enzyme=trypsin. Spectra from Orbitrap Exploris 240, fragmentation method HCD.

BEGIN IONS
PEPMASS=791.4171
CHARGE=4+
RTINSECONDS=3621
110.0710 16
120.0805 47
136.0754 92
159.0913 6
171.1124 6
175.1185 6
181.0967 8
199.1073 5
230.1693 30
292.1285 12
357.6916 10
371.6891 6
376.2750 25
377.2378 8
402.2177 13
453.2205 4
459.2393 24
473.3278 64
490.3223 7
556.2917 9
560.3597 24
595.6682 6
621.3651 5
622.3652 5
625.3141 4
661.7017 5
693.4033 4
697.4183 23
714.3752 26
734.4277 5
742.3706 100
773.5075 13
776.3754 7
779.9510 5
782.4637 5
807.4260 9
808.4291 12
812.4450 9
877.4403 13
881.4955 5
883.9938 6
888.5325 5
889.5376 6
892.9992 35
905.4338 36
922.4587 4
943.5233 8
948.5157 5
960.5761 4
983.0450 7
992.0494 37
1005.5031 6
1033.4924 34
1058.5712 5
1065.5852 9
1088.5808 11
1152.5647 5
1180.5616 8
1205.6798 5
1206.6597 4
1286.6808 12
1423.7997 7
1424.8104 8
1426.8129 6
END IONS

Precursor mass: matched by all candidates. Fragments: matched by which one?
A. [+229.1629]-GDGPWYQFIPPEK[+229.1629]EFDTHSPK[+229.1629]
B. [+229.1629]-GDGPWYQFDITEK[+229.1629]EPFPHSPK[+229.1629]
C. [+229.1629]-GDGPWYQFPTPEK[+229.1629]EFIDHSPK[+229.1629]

The answer is [+229.1629]-GDGPWYQFPTPEK[+229.1629]EFIDHSPK[+229.1629], option C. Compare the matched b and y ions: 14 for A, 14 for B and 19 for C.

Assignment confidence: 0.99
Assignments:
mz,ion
376.28,y1 +K[+229.1629]
473.33,y2 +P
560.36,y3 +S
697.42,y4 +H
812.45,y5 +D
779.95,y9²⁺
893.00,y11²⁺ +PE
595.67,y11³⁺
943.52,y12²⁺ +T
992.05,y13²⁺ +P
661.70,y13³⁺
1065.59,y14²⁺ +F
402.22,b2 +[+229.1629]-GD
459.24,b3 +G
556.29,b4 +P
742.37,b5 +W
905.43,b6 +Y
1033.49,b7 +Q
1180.56,b8 +F
883.99,y11-H2O²⁺
983.05,y13-H2O²⁺
714.38,a5
877.44,a6
1005.50,a7
1152.56,a8
171.11,int(PT-CO)
181.10,int(PT-H2O)
199.11,int(PT)
292.13,int(YQ)
782.46,int(PTPEK[+229.1629])
110.07,Imm-H
120.08,Imm-F
136.08,Imm-Y
159.09,Imm-W
230.17,cleaved tag